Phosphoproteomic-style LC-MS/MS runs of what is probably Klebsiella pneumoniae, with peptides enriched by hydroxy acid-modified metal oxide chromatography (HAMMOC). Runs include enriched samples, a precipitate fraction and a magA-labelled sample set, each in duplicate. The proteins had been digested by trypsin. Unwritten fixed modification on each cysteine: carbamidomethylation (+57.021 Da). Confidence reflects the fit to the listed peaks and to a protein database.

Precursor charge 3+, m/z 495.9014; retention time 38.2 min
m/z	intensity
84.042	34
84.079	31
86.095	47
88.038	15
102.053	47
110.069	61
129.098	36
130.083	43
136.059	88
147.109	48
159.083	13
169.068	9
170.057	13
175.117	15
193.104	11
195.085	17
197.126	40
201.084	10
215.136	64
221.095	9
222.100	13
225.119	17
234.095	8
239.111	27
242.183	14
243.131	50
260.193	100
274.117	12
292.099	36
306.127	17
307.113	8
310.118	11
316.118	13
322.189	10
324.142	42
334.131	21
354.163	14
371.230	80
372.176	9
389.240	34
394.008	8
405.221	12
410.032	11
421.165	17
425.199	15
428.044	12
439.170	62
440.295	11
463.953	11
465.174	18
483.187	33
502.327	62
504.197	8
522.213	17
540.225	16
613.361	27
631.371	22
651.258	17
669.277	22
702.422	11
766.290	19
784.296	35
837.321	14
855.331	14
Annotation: immonium K-17 (84.079), immonium L/I (86.095), a1 (88.038), immonium E (102.053), immonium H (110.069), y1-17 (130.083), y1 (147.109), HT internal (239.111), y2 (260.193), a2 (274.117), EDA internal (316.118), WH internal (324.142), EIE-18 internal (354.163), y3-18 (371.230), EIE internal (372.176), y3 (389.240), b3-18 (421.165), WHT internal (425.199), b3 (439.170), HTED internal (483.187), y4 (502.327), b4-18 (522.213), b4 (540.225), y5-18 (613.361), y5 (631.371), b5-18 (651.258), b5 (669.277), y6 (702.422), b6-18 (766.290), b6 (784.296), b7-18 (837.321), b7 (855.331)
Proposed peptides: {"DWHTEDAEIELK": 0.99}
Mods: none; Calculated monoisotopic mass: 1484.6783 Da; Bonds covered: 9 of 11; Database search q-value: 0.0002; Residues whose order the peaks leave open: D1-H3